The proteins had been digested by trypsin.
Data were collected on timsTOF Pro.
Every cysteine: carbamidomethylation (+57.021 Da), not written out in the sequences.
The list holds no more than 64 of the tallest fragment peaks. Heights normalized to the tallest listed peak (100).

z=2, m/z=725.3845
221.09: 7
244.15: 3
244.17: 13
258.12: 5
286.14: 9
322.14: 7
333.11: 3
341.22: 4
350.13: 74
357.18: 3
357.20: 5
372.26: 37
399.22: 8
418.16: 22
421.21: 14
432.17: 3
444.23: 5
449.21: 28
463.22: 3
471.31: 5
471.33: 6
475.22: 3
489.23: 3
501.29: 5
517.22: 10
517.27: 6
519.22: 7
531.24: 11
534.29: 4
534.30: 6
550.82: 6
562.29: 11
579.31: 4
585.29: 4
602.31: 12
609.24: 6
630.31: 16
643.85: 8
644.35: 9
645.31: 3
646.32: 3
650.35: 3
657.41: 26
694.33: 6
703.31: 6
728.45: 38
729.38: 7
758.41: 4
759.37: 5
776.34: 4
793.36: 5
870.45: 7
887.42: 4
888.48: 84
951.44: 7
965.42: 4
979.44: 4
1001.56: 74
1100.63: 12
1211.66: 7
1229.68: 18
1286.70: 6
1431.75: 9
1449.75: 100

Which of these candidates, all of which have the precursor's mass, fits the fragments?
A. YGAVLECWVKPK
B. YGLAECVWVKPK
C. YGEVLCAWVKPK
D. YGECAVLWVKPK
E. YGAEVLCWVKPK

(C)
b and y ions with a match: 10 for A, 10 for B, 19 for C, 13 for D and 10 for E.

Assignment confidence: firm, 99%
Interpreted peaks:
y2	244.17
y3	372.26
y4	471.33
y5	657.41
y6	728.45
y7	888.48
y8	1001.56
y8^2	501.29
y9	1100.63
y9^2	550.82
y10	1229.68
y11	1286.70
y11^2	643.85
b2	221.09
b3	350.13
b4	449.21
b5	562.29
b7	793.36
b8	979.44
y10-H2O	1211.66
a3	322.14
a4	421.21
a8	951.44
p	1449.75
int. AW	258.12
int. GEV	286.14
int. GEVL	399.22
int. CAW	418.16
int. VLCA	444.23
int. CAWV	517.22
int. LCAW	531.24